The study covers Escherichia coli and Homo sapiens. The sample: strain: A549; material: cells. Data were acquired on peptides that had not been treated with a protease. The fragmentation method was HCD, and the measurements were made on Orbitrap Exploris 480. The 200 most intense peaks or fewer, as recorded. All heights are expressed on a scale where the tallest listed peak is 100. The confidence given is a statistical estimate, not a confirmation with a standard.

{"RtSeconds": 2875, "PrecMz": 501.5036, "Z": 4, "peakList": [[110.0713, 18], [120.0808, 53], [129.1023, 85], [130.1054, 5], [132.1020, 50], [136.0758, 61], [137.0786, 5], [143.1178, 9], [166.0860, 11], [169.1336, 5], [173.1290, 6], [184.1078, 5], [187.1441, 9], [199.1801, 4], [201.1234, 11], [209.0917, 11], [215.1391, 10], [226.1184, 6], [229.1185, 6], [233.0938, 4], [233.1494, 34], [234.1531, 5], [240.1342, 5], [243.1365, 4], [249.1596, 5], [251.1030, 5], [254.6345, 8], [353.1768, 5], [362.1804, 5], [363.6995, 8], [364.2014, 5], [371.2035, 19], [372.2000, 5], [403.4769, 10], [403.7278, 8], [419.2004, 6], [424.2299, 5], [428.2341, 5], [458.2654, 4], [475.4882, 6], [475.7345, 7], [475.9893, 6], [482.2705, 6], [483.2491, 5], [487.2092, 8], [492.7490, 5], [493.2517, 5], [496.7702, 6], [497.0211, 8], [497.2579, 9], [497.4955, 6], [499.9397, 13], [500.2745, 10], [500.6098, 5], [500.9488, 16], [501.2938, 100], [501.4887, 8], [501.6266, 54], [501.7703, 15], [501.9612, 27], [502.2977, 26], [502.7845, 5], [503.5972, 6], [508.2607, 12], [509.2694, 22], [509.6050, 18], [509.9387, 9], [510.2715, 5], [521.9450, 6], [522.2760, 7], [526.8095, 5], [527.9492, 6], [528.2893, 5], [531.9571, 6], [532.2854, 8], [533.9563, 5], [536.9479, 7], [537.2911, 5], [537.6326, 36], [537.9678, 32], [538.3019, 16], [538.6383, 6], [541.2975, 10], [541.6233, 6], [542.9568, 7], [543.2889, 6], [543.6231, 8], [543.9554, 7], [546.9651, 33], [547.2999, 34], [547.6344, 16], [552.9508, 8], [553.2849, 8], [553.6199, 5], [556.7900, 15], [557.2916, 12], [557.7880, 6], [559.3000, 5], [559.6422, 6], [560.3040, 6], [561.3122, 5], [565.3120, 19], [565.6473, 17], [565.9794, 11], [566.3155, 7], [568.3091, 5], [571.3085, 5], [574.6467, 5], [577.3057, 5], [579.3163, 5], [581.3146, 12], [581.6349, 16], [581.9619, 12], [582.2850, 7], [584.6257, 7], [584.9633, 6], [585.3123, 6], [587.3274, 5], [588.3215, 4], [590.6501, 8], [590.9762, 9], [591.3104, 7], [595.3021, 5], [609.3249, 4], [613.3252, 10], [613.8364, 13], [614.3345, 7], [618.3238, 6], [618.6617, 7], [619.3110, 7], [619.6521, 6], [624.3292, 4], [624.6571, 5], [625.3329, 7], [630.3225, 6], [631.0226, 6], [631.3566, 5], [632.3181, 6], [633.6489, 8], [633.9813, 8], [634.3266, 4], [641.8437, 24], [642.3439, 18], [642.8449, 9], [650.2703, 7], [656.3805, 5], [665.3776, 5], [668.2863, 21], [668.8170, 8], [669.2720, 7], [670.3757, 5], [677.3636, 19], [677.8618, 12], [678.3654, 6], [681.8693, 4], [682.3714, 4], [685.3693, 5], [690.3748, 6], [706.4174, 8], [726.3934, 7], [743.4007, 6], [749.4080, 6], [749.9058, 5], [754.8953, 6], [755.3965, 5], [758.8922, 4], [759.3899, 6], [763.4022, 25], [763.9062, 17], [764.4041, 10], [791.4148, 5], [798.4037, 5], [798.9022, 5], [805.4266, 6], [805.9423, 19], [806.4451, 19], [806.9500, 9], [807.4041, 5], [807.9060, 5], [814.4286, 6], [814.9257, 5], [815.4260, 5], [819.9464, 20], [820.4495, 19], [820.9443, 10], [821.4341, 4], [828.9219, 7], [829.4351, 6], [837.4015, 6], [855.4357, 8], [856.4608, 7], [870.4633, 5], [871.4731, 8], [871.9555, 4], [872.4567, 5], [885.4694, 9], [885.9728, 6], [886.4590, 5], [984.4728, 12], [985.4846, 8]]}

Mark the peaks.
y1 +F = 166.09, y4 +RKE = 579.32, y5 +F = 726.39, y5(2+) = 363.70, y6 +E = 855.44, y7 +E = 984.47, y7(2+) = 492.75, y8(2+) +K = 556.79, y9(2+) +L = 613.33, y10(2+) +G = 641.84, y10(3+) = 428.23, y11(2+) +A = 677.36, y12(2+) +Y = 758.89, y15(3+) +KED = 630.32, b4 = 487.21, b5 +Y = 650.27, y4-H2O = 561.31, y13-H2O(2+) = 807.40, b2-NH3 = 226.12, int. LKEE = 500.27, imm F = 120.08, imm Y = 136.08, imm Y iso1 = 137.08, y5(2+) iso1 = 364.20, y7(2+) iso1 = 493.25, y8(2+) iso1 = 557.29, y8(2+) iso2 = 557.79, y10(2+) iso1 = 642.34, y10(2+) iso2 = 642.84, y11(2+) iso1 = 677.86, y11(2+) iso2 = 678.37, y12(2+) iso1 = 759.39, y13-H2O(2+) iso1 = 807.91, y7 iso1 = 985.48

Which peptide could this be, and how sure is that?
#1 NKEDYAGLKEEFRKEF [secure]

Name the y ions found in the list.
y1, y4, y5, y6, y7, y8, y9, y10, y11, y12 and y15.

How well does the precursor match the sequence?
Against the calculated m/z of 501.5022, the error is +2.8 ppm.